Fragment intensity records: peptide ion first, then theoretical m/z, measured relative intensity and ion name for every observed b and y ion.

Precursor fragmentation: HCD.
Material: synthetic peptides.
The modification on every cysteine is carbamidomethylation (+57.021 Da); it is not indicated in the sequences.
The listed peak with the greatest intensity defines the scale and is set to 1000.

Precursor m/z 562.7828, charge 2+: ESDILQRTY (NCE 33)
[182.081, 90] y1
[217.082, 40] b2
[283.129, 60] y2
[332.109, 180] b3
[340.690, 20] y5++
[439.230, 250] y3
[445.193, 40] b4
[567.289, 660] y4
[680.373, 1000] y5
[793.457, 180] y6
[842.437, 30] b7
[908.484, 250] y7
[943.484, 10] b8
[995.516, 80] y8

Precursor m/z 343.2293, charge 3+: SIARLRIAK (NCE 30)
[147.113, 530] y1
[201.123, 180] b2
[218.150, 80] y2
[272.160, 60] b3
[331.234, 140] y3
[349.227, 260] b6++
[405.769, 1000] b7++
[414.282, 840] y7++
[441.288, 80] b8++
[470.824, 340] y8++
[600.419, 50] y5

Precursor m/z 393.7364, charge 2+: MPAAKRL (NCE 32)
[132.102, 20] y1
[229.101, 40] b2
[279.690, 90] y5++
[288.203, 30] y2
[300.138, 40] b3
[328.216, 980] y6++
[416.298, 110] y3
[487.335, 440] y4
[558.372, 1000] y5
[655.425, 1000] y6

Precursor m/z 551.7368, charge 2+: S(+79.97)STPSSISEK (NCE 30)
[147.113, 30] y1
[255.038, 30] b2
[276.155, 10] y2
[363.187, 80] y3
[374.198, 370] y7++
[424.722, 20] y8++
[476.271, 20] y4
[563.304, 50] y5
[650.336, 100] y6
[747.388, 1000] y7
[848.436, 50] y8

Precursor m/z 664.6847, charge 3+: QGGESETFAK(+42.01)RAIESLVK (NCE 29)
[147.113, 250] y1
[186.087, 50] b2
[246.181, 120] y2
[446.297, 90] y4
[458.285, 90] y8++
[543.338, 90] y9++
[575.340, 30] y5
[578.856, 280] y10++
[652.390, 440] y11++
[702.914, 810] y12++
[767.435, 460] y13++
[810.951, 1000] y14++
[875.473, 120] y15++
[903.983, 380] y16++
[932.494, 340] y17++

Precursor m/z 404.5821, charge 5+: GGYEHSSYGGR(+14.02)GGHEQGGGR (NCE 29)
[115.050, 310] b2
[175.119, 50] y1
[232.140, 50] y2
[289.162, 140] y3
[302.146, 20] y6++
[346.183, 1000] y4
[370.675, 30] y7++
[380.187, 210] y12+++
[427.187, 210] b13+++
[427.697, 190] y9++
[434.541, 220] y13+++
[463.552, 350] y14+++
[474.242, 440] y5
[492.563, 770] y15+++
[538.249, 340] y16+++
[569.777, 410] y12++
[581.263, 50] y17+++
[603.284, 240] y6
[651.308, 330] y13++
[694.824, 340] y14++
[738.340, 500] y15++

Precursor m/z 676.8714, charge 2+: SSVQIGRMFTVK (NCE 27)
[147.113, 1000] y1
[246.181, 667] y2
[347.229, 333] y3
[402.198, 333] b4
[540.305, 333] y9++
[589.839, 667] y10++
[838.460, 1000] y7
[951.544, 667] y8
[1006.514, 333] b9
[1079.603, 667] y9
[1107.562, 1000] b10
[1206.630, 1000] b11

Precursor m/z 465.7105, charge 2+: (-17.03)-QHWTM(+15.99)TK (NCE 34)
[147.113, 110] y1
[248.160, 140] y2
[249.098, 1000] b2
[395.196, 120] y3
[410.195, 40] y6++
[435.178, 180] b3
[496.244, 220] y4
[536.225, 110] b4
[682.323, 210] y5

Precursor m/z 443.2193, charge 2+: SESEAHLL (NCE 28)
[132.102, 160] y1
[217.082, 760] b2
[245.186, 60] y2
[291.666, 20] y5++
[304.114, 40] b3
[321.130, 20] b6++
[335.182, 40] y6++
[382.245, 200] y3
[453.282, 180] y4
[582.325, 100] y5
[641.253, 30] b6
[669.357, 1000] y6
[798.399, 30] y7